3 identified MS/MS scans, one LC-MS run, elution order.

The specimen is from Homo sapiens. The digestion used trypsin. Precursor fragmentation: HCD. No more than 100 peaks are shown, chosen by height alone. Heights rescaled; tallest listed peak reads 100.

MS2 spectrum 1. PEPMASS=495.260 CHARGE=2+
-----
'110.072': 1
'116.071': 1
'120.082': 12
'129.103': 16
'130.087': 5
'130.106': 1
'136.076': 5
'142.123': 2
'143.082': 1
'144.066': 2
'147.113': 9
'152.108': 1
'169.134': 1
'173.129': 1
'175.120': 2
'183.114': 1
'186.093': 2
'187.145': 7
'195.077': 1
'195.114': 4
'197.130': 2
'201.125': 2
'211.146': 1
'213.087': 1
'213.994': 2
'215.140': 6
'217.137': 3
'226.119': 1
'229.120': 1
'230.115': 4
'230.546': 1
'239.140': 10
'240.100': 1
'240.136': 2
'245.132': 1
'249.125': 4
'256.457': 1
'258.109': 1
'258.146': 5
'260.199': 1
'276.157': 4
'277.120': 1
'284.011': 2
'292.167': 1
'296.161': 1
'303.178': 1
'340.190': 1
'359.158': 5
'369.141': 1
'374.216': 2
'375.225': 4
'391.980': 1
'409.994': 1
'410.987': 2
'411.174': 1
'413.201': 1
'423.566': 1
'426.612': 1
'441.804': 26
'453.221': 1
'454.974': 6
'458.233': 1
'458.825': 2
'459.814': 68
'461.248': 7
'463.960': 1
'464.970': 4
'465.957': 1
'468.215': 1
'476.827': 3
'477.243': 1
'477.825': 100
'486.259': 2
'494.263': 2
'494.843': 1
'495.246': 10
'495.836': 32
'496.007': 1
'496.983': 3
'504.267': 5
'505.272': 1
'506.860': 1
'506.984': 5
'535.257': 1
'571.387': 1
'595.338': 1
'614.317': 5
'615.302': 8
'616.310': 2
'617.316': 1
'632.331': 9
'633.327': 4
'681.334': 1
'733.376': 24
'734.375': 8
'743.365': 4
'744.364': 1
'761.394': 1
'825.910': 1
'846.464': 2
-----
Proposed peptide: [Acetyl]-TLTQEVEK
Estimated confidence: highly likely
Labelled peaks: [(116.071, "a1"), (129.103, "y1-H2O"), (130.087, "y1-NH3"), (130.106, "y1-H2O 13C"), (144.066, "b1"), (147.113, "y1"), (239.140, "b2-H2O"), (258.146, "y2-H2O"), (276.157, "y2"), (340.190, "b3-H2O"), (359.158, "int TQE"), (375.225, "y3"), (486.259, "b4"), (504.267, "y4"), (505.272, "y4 13C"), (614.317, "y5-H2O"), (615.302, "b5"), (616.310, "b5 13C"), (617.316, "b5 13C2"), (632.331, "y5"), (733.376, "y6"), (734.375, "y6 13C"), (846.464, "y7")]

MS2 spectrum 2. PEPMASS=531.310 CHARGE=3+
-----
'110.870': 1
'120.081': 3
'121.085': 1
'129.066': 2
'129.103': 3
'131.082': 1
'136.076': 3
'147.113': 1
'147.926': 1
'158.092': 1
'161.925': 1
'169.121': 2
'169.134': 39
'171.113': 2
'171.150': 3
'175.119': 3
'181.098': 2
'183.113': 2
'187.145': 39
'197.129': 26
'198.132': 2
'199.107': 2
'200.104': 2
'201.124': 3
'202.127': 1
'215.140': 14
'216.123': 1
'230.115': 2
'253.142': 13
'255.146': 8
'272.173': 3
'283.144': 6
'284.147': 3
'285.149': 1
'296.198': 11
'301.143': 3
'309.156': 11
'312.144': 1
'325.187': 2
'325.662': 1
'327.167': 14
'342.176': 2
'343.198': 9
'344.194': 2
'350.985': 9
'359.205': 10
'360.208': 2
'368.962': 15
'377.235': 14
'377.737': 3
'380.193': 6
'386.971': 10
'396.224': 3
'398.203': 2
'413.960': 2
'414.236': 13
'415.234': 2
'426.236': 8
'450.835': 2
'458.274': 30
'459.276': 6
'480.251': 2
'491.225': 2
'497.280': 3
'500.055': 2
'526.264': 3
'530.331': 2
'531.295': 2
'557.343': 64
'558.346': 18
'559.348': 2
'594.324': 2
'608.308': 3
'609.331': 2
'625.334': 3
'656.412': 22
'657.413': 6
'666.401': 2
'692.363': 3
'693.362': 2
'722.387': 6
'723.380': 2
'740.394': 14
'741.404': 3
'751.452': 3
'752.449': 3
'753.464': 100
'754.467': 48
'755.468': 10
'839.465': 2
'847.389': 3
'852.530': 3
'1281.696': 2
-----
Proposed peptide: TIQAPTQVPVVVSPR
Estimated confidence: almost certain
Labelled peaks: [(158.092, "y1-NH3"), (171.113, "int PT-CO"), (175.119, "y1"), (181.098, "int PT-H2O"), (187.145, "a2"), (197.129, "b2-H2O"), (198.132, "b2-H2O 13C"), (199.107, "int PT"), (200.104, "int QA"), (215.140, "b2"), (230.115, "int TQ"), (255.146, "y2-NH3"), (272.173, "y2"), (296.198, "int VPV"), (309.156, "int PTQ-H2O"), (325.187, "b3-H2O"), (327.167, "int PTQ"), (342.176, "y3-NH3"), (343.198, "b3"), (359.205, "y3"), (360.208, "y3 13C"), (377.235, "y7(2+)"), (377.737, "y7(2+) 13C"), (396.224, "b4-H2O"), (398.203, "int QAPT"), (414.236, "b4"), (426.236, "int PTQV"), (458.274, "y4"), (459.276, "y4 13C"), (557.343, "y5"), (558.346, "y5 13C"), (559.348, "y5 13C2"), (594.324, "b6-H2O"), (656.412, "y6"), (657.413, "y6 13C"), (722.387, "b7-H2O"), (740.394, "b7"), (741.404, "b7 13C"), (753.464, "y7"), (754.467, "y7 13C"), (755.468, "y7 13C2"), (839.465, "b8"), (852.530, "y8")]

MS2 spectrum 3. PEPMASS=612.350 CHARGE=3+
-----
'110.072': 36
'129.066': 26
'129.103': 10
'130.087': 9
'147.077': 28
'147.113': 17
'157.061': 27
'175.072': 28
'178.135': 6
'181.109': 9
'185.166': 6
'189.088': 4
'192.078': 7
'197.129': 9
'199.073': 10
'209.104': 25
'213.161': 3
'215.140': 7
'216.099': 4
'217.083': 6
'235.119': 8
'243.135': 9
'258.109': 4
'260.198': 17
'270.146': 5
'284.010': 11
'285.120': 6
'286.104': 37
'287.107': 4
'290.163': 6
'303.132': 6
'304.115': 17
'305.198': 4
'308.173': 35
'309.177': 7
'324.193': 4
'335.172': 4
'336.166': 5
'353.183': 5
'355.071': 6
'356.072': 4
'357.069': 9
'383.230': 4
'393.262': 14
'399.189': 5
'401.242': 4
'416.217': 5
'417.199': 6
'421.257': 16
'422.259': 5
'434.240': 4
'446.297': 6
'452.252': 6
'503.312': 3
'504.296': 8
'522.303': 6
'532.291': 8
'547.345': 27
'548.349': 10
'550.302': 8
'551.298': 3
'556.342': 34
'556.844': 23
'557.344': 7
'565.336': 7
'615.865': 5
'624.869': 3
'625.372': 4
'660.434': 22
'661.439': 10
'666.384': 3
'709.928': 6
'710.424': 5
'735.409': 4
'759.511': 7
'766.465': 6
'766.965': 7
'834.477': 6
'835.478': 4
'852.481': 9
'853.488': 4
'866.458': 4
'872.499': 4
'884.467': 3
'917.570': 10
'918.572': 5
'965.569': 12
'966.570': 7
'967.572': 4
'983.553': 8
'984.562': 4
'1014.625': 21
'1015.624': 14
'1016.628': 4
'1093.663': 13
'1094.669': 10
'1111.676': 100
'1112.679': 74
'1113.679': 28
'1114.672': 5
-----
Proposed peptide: SSQ[Deamidated]LVAHPPGTVITSVIK
Estimated confidence: almost certain
Labelled peaks: [(110.072, "imm H"), (129.103, "y1-H2O"), (130.087, "y1-NH3"), (147.077, "a2"), (147.113, "y1"), (157.061, "b2-H2O"), (175.072, "b2"), (181.109, "int AH-CO"), (185.166, "int LV-CO"), (189.088, "int TS"), (199.073, "int SQ[Deamidated]-H2O"), (209.104, "int AH"), (213.161, "int LV"), (215.140, "y4-NH3(2+)"), (217.083, "int SQ[Deamidated]"), (235.119, "int HP"), (243.135, "int Q[Deamidated]L"), (260.198, "y2"), (286.104, "b3-H2O"), (287.107, "b3-H2O 13C"), (304.115, "b3"), (308.173, "int VAH"), (309.177, "int VAH 13C"), (353.183, "int PPGT"), (399.189, "b4-H2O"), (401.242, "int VITS"), (417.199, "b4"), (421.257, "int LVAH"), (422.259, "int LVAH 13C"), (446.297, "y4"), (452.252, "int PPGTV"), (547.345, "y5"), (548.349, "y5 13C"), (556.342, "y11(2+)"), (556.844, "y11(2+) 13C"), (557.344, "y11(2+) 13C2"), (565.336, "int PPGTVI"), (615.865, "y12-H2O(2+)"), (624.869, "y12(2+)"), (625.372, "y12(2+) 13C"), (660.434, "y6"), (661.439, "y6 13C"), (709.928, "y14(2+)"), (710.424, "y14(2+) 13C"), (766.465, "y15(2+)"), (766.965, "y15(2+) 13C"), (917.570, "y9"), (918.572, "y9 13C"), (1014.625, "y10"), (1015.624, "y10 13C"), (1016.628, "y10 13C2"), (1093.663, "y11-H2O"), (1094.669, "y11-H2O 13C"), (1111.676, "y11"), (1112.679, "y11 13C"), (1113.679, "y11 13C2"), (1114.672, "y11 13C3")]